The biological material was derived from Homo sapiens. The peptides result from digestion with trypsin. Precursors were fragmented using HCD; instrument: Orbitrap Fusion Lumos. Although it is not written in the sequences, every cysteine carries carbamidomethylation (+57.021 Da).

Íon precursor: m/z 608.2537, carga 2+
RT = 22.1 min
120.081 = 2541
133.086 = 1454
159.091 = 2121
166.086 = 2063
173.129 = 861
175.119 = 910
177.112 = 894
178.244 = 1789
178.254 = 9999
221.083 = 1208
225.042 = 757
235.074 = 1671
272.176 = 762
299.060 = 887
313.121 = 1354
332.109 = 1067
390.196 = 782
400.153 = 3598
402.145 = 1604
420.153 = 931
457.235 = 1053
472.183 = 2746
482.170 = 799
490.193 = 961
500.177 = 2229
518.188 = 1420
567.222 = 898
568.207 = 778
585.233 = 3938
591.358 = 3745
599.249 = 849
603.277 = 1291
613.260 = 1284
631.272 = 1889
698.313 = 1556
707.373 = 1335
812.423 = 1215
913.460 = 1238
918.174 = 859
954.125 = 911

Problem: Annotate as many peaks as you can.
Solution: 166.086 (y1), 313.121 (y2), 400.153 (y3), 585.233 (y5), 698.313 (y6), 332.109 (b3), 518.188 (b4), 631.272 (b5), 567.222 (y5-H2O), 568.207 (y5-NH3), 500.177 (b4-H2O), 613.260 (b5-H2O), 490.193 (a4), 603.277 (a5), 599.249 (p-H2O++), 235.074 (int(SM[Oxidation])), 420.153 (int(GQSM[Oxidation])), 120.081 (immonium F), 159.091 (immonium W)

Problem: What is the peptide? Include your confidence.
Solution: ESDWLGQSM[Oxidation]F [99%]

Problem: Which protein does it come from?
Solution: Immunoglobulin heavy constant mu (IGHM, P01871), residues 186 to 195.

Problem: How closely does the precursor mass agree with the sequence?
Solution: Error in ppm: +1.2 (calculated m/z 608.2530).